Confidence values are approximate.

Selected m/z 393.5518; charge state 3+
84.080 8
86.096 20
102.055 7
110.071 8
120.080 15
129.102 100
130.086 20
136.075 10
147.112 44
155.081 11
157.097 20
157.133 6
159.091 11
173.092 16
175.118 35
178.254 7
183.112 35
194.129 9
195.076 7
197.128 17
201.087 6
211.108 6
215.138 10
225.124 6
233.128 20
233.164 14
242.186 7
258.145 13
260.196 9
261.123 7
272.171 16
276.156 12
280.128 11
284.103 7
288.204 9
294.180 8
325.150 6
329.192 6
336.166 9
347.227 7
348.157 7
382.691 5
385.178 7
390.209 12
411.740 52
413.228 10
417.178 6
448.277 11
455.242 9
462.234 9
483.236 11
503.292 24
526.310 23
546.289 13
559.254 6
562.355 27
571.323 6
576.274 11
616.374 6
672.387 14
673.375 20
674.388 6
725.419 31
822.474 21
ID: GVEAPYSSLKK
Confidence: 0.98
Modifications: none; Molecular formula: C53H87N13O17; Precursor error: -0.6 ppm
Peak identities: 84.080 is immonium K-NH3 | 86.096 is immonium L/I | 102.055 is immonium E | 129.102 is a2 | 130.086 is y1-NH3 | 136.075 is immonium Y | 147.112 is y1 | 157.097 is b2 | 258.145 is a3 | 348.157 is int(PYS) | 411.740 is y7(2+) | 562.355 is y5 | 725.419 is y6 | 822.474 is y7

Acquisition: Sample conditions: organism: Saccharomyces cerevisiae. Protease: trypsin. Dissociation method: HCD.